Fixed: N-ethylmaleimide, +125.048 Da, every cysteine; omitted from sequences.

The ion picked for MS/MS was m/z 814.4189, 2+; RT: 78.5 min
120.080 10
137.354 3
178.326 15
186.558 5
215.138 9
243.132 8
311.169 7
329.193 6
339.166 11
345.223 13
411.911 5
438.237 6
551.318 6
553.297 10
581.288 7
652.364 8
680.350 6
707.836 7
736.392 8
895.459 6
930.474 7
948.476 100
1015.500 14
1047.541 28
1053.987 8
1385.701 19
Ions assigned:
345.223 y3
736.392 y6
948.476 y8
1047.541 y9
1385.701 y13
243.132 b2
581.288 b6
680.350 b7
930.474 y8-H2O
215.138 a2
553.297 a6
652.364 a7
339.166 int. AD[-18.0106]GI
Best match: LEAD[-18.0106]GIVPDYIDGIR
Confidence: 0.35
Runners-up: something else (0.65)

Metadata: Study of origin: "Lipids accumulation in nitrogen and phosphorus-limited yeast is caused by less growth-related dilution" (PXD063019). Species listed for the study: Yarrowia lipolytica and Rhodotorula toruloides. The sample: strain: IFO0880; material: cells; method: label-free data-dependent acquisition, Orbitrap Fusion Lumos. Peptides were generated by digestion with trypsin. Precursor fragmentation: HCD.